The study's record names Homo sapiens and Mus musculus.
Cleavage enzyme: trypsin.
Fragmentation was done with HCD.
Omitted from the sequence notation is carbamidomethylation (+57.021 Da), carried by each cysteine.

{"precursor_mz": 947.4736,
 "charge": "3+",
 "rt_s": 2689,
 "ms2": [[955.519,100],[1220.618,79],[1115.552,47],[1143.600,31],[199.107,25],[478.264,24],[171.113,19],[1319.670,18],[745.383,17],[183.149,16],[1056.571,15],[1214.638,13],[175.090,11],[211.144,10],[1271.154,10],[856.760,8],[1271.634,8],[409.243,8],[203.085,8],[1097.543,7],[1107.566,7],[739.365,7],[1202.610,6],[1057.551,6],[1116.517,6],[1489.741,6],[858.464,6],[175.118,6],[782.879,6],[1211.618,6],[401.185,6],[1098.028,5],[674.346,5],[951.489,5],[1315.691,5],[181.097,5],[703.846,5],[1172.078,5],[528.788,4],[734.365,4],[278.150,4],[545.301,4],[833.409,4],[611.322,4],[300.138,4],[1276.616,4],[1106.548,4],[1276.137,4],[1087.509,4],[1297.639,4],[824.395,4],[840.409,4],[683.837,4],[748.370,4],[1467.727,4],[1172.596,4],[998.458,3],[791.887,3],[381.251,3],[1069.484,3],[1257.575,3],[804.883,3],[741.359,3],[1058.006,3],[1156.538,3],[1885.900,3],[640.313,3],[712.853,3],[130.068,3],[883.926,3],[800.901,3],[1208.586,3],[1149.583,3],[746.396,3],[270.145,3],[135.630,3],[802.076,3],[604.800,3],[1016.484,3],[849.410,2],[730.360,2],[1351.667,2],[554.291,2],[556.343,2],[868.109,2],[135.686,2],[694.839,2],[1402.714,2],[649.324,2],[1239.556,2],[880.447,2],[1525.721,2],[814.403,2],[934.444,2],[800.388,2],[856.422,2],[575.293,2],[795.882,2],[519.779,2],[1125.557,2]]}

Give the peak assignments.
175.118 is y1 +R; 545.301 is y4 +QIE; 674.346 is y5 +E; 745.383 is y6 +A; 858.464 is y7 +I; 955.519 is y8 +P; 478.264 is y8++; 1056.571 is y9 +T; 528.788 is y9++; 1143.600 is y10 +S; 1214.638 is y11 +A; 1315.691 is y12 +T; 1402.714 is y13 +S; 1489.741 is y14 +S; 1115.552 is y21++; 1172.078 is y22++ +I; 1220.618 is y23++ +P; 1271.154 is y24++ +T; 1319.670 is y25++ +P; 203.085 is b2 +MA; 300.138 is b3 +P; 401.185 is b4 +T; 611.322 is b6 +PI; 1351.667 is b13; 1525.721 is b15 +SS; 849.410 is b17++ +TA; 1885.900 is b19 +ST; 519.779 is y9-H2O++; 1058.006 is y20-H2O++; 1106.548 is y21-H2O++; 1211.618 is y23-H2O++; 804.883 is b16-H2O++; 840.409 is b17-H2O++; 883.926 is b18-H2O++; 934.444 is b19-H2O++; 175.090 is a2; 171.113 is int PT-CO; 181.097 is int PT-H2O; 183.149 is int PI-CO; 199.107 is int PT; 211.144 is int PI; 270.145 is int APT; 409.243 is int PTPI

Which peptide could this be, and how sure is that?
MAPTPIPTRSPSDSSTASTPIAEQIER - 99%

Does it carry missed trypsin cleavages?
1 missed, following R9.

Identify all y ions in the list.
y1, y4, y5, y6, y7, y8, y9, y10, y11, y12, y13, y14, y21, y22, y23, y24 and y25.